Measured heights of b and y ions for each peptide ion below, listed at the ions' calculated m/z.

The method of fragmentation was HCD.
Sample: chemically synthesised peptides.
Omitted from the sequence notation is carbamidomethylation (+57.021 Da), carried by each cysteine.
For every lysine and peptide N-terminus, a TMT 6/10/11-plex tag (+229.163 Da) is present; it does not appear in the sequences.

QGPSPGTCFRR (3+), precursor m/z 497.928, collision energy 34
120.081 / 30 imm(F)
175.119 / 629 y1+
239.648 / 60 y3++
319.663 / 60 y4++
331.220 / 30 y2+
358.229 / 270 b1+
370.187 / 90 y5++
415.250 / 759 b2+
447.224 / 509 y7++
478.288 / 50 y3+
539.267 / 120 y9++
567.777 / 519 y10++
599.335 / 999 b4+
638.319 / 70 y4+
659.332 / 470 b10++
739.367 / 30 y5+
753.409 / 100 b6+
796.388 / 30 y6+
854.457 / 30 b7+
893.441 / 40 y7+

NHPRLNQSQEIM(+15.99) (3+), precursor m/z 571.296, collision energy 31
166.053 / 400 y1+
279.137 / 110 y2+
344.213 / 10 b1+
481.272 / 40 b2+
545.309 / 50 b7++
588.825 / 70 b8++
652.855 / 210 b9++
717.376 / 999 b10++
773.918 / 300 b11++

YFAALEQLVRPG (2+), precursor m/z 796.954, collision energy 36
173.092 / 380 y2+
329.193 / 200 y3+
393.234 / 929 b1+
540.302 / 589 b2+
611.339 / 509 b3+
669.404 / 639 y6+
682.376 / 709 b4+
710.911 / 999 b10++
795.460 / 589 b5+
798.447 / 190 y7+
911.531 / 310 y8+
924.503 / 649 b6+
982.568 / 559 y9+
1052.561 / 579 b7+
1053.605 / 909 y10+
1165.646 / 290 b8+
1200.674 / 779 y11+
1264.714 / 160 b9+

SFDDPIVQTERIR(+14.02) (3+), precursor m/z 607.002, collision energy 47
189.135 / 370 y1+
229.664 / 40 y3++
294.185 / 10 y4++
302.219 / 50 y2+
317.202 / 140 b1+
408.738 / 10 y6++
458.320 / 20 y3+
464.271 / 110 b2+
514.814 / 30 y8++
563.341 / 190 y9++
579.298 / 400 b3+
587.362 / 10 y4+
688.410 / 30 y5+
694.325 / 999 b4+
791.377 / 100 b5+
816.469 / 20 y6+
904.461 / 40 b6+
915.537 / 30 y7+

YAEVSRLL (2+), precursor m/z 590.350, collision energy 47
132.102 / 130 y1+
245.186 / 100 y2+
393.234 / 320 b1+
394.237 / 60 y7++
401.287 / 40 y3+
464.271 / 380 b2+
468.261 / 80 b6++
488.319 / 50 y4+
587.388 / 130 y5+
593.313 / 999 b3+
692.382 / 290 b4+
716.430 / 90 y6+
779.414 / 130 b5+
787.467 / 150 y7+

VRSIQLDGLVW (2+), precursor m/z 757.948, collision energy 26
205.097 / 70 y1+
304.166 / 90 y2+
463.803 / 10 b6++
521.316 / 380 b7++
549.827 / 80 b8++
606.369 / 500 b9++
655.903 / 999 b10++
685.456 / 10 b4+
813.514 / 10 b5+
926.598 / 20 b6+
1041.625 / 50 b7+
1098.647 / 50 b8+
1186.658 / 10 y10+
1211.731 / 200 b9+
1310.799 / 110 b10+